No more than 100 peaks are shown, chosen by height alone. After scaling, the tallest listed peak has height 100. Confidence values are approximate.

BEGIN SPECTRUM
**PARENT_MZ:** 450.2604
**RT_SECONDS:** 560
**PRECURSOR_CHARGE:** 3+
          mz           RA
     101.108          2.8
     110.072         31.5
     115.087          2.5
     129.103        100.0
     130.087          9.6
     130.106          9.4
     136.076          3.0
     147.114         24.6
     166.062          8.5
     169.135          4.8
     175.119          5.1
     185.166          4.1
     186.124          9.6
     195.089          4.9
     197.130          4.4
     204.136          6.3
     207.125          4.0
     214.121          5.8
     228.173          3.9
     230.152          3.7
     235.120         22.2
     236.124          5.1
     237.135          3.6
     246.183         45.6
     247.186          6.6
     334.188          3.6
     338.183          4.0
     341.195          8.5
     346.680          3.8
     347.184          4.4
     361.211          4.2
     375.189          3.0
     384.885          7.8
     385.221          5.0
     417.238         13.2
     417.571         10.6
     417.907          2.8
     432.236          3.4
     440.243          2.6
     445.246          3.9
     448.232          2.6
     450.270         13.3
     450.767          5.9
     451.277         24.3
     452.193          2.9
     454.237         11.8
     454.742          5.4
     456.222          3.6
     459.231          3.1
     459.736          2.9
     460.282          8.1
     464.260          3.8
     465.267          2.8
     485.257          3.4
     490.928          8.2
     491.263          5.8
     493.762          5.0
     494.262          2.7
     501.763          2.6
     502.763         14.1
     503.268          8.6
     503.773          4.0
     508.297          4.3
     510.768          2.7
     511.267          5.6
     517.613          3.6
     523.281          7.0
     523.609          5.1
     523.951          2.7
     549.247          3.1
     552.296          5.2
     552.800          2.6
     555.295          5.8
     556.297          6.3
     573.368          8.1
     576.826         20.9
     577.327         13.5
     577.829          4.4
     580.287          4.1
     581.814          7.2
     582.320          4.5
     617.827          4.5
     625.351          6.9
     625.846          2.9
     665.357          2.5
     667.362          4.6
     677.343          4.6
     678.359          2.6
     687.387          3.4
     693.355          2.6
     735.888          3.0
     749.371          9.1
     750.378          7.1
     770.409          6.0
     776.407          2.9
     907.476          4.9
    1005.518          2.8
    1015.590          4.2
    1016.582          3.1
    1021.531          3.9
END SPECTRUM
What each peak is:
147.114 → y1 +K
246.183 → y2 +V
361.211 → y3 +D
460.282 → y4 +V
573.368 → y5 +I
1015.590 → y10
508.297 → y10 2+
576.826 → y11 2+ +H
384.885 → y11 3+
625.351 → y12 2+ +P
417.238 → y12 3+
197.130 → b2 +VP
334.188 → b3 +H
776.407 → b8
445.246 → b9 2+ +I
552.296 → b11 2+ +VD
129.103 → y1-H2O
130.087 → y1-NH3
228.173 → y2-H2O
169.135 → a2
549.247 → internal PHGEAG
101.108 → imm(K)
110.072 → imm(H)
130.106 → y1-H2O M+1
247.186 → y2 M+1
385.221 → y11 3+ M+1
417.571 → y12 3+ M+1
417.907 → y12 3+ M+2
552.800 → b11 2+ M+1
577.327 → y11 2+ M+1
577.829 → y11 2+ M+2
Peptide: VPHGEAGKIVDVK
P(correct): 99%
Modified residues: none
Monoisotopic mass: 1347.7510 Da
Precursor mass error: +6.2 ppm
Explained intensity: 50%
From protein: DNA-directed RNA polymerase subunit beta (rpoB, A0A8S0VVU2)
Location: 783-795
Species: Acididesulfobacillus acetoxydans
Measured neutral mass: 1347.759 Da
Residues whose order the peaks leave open: G4-K8
Apparently also in the isolation window: TKPHVNVGTIGHVDHGK [z=4] - y2 204.136, b2 230.152, y3 341.195, y4 456.222, y5 555.295, y7 749.371

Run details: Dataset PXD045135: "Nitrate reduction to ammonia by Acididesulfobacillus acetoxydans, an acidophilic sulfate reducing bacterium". The biological source of the sample is Acididesulfobacillus acetoxydans. Sample details: strain: DSM 29876; material: cells; medium: anoxic basal medium with glycerol and yeast extract; time: mid-exponential phase; treatment: sulfate as electron acceptor (20 mM sulfate). Digested with trypsin. The peptide ions were fragmented by HCD; the mass spectrometer was Orbitrap Exploris 480.